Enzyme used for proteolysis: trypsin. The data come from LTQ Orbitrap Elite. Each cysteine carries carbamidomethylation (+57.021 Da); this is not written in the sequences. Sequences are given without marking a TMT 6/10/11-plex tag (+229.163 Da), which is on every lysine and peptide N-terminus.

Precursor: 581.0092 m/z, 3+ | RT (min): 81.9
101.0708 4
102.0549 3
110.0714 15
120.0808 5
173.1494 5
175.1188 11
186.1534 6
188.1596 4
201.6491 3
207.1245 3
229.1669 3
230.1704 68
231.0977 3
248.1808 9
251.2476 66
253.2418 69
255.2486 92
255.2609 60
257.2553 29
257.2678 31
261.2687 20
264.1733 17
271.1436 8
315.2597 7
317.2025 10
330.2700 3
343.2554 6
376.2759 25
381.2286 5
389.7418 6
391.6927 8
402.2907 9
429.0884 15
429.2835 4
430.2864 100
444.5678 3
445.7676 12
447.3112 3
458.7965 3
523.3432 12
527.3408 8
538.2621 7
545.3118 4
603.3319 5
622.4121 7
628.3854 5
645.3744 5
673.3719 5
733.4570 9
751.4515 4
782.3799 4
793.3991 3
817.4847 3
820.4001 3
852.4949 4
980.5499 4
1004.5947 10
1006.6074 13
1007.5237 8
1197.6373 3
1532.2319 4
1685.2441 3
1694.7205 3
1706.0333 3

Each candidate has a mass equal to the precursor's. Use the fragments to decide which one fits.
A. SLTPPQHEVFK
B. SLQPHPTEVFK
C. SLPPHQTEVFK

C.

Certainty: firm, 99%
Peak assignments: 101.07 (Imm-Q), 102.05 (Imm-E), 110.07 (Imm-H), 120.08 (Imm-F), 230.17 (cleaved tag), 317.20 (b(1)), 376.28 (y(1)), 381.23 (b(5)++), 402.29 (a(2)), 430.29 (b(2)), 523.34 (y(2)), 527.34 (b(3)), 622.41 (y(3)), 751.45 (y(4)), 852.49 (y(5)), 980.55 (y(6)), 1197.64 (y(8)-NH3)